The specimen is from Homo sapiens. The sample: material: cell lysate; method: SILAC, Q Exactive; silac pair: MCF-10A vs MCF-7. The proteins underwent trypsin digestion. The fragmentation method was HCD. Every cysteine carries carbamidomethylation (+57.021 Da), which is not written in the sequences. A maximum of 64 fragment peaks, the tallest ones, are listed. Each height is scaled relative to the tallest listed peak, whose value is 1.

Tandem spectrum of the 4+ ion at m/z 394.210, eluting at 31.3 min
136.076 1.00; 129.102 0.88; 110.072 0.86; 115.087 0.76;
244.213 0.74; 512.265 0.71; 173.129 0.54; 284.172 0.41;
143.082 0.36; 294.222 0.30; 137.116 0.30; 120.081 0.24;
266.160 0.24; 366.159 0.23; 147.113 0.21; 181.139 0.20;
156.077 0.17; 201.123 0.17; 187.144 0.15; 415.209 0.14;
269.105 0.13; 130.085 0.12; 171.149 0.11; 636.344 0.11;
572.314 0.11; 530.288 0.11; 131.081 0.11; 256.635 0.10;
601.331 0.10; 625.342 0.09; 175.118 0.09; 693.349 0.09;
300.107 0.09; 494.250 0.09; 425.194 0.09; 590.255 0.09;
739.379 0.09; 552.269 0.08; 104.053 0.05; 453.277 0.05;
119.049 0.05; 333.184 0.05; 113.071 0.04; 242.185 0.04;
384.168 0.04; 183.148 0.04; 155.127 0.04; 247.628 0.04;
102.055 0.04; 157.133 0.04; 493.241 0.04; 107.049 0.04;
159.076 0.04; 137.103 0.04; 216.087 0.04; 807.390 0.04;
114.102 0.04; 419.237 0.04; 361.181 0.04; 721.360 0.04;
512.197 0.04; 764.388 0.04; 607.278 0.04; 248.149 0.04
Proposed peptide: AASLKSNYNLPMHK 0.99
PTMs: none; Molecular formula: C69H112N20O20S; Calculated mass: 1572.8082 Da; Cleavages seen: 7 of 13; Taxon: Homo sapiens; Neutral mass: 1572.811 Da
Explained peaks: 136.076 -> imm(Y), 129.102 -> y1-H2O, 110.072 -> imm(H), 115.087 -> a2, 512.265 -> y4, 173.129 -> internal-SL-CO, 284.172 -> y2, 143.082 -> b2, 266.160 -> y2-H2O, 366.159 -> internal-PMH, 147.113 -> y1, 201.123 -> internal-SL, 415.209 -> y3, 269.105 -> internal-MH, 130.085 -> y1-NH3, 131.081 -> internal-AS-CO, 256.635 -> y4²⁺, 625.342 -> y5, 494.250 -> y4-H2O, 552.269 -> y9²⁺, 104.053 -> imm(M), 453.277 -> b5-H2O, 242.185 -> internal-LK, 493.241 -> internal-KSNY, 159.076 -> internal-AS